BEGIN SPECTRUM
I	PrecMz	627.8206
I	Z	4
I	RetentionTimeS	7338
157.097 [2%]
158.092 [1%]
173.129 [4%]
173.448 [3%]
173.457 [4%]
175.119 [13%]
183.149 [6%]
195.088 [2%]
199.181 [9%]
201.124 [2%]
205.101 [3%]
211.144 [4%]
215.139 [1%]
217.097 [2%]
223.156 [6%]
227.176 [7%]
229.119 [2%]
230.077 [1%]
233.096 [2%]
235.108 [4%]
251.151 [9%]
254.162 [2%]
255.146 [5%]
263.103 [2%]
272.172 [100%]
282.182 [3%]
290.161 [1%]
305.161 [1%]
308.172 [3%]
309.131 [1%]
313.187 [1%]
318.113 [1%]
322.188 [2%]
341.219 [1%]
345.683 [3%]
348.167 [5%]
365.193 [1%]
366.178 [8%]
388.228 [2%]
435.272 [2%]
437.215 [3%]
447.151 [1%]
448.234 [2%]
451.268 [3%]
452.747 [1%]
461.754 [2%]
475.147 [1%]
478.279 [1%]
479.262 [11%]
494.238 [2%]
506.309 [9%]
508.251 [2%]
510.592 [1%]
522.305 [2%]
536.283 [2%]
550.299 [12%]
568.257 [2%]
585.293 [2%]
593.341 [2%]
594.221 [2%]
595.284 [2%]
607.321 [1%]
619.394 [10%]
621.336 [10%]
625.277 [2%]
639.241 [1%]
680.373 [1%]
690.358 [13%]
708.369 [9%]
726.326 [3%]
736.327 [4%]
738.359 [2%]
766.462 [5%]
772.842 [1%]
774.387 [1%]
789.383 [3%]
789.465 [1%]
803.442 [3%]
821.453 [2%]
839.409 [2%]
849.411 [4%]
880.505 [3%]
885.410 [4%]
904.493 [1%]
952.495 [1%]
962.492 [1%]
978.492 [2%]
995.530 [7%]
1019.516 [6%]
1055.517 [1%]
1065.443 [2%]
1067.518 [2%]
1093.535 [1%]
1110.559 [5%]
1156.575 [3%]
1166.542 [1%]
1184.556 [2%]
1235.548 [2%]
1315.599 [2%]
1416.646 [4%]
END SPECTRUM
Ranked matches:
1) HLDIAASLTMEGLHGIIDAYDPR - firm, 99%
Elemental formula: C110H174N30O35S
Monoisotopic mass: 2507.2479 Da
Mass error: +2.2 ppm
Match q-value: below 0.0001
Protein match: Histidine ammonia-lyase 1 (hutH1, Q8RFC2)
Protein positions: 223-245
Organism: Fusobacterium nucleatum
Observed mass: 2507.253 Da
Stretches of unproven order: H1-L2, M10-L13, D18-D21
Fragment assignments: 175.119 y1, 272.172 y2, 736.327 y6, 849.411 y7, 962.492 y8, 1019.516 y9, 1156.575 y10, 251.151 b2, 366.178 b3, 479.262 b4, 550.299 b5, 621.336 b6, 708.369 b7, 821.453 b8, 461.754 b9 2+, 158.092 y1-NH3, 254.162 y2-H2O, 255.146 y2-NH3, 348.167 b3-H2O, 690.358 b7-H2O, 345.683 b7-H2O 2+, 803.442 b8-H2O, 904.493 b9-H2O, 452.747 b9-H2O 2+, 223.156 a2, 451.268 a4, 522.305 a5, 593.341 a6, 680.373 a7, 173.129 int. SL-CO, 195.088 int. HG, 199.181 int. II-CO, 201.124 int. SL, 205.101 int. TM-CO, 215.139 int. LT, 227.176 int. II, 229.119 int. LD, 233.096 int. TM, 235.108 int. AY, 308.172 int. GLH, 318.113 int. MEG, 365.193 int. GLHG, 437.215 int. EGLH

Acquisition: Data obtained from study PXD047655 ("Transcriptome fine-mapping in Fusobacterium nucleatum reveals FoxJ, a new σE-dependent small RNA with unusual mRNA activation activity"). The specimen is from Fusobacterium nucleatum subsp. nucleatum ATCC 23726. Proteins were subjected to digestion with trypsin. Instrument and fragmentation method: Orbitrap Fusion, HCD.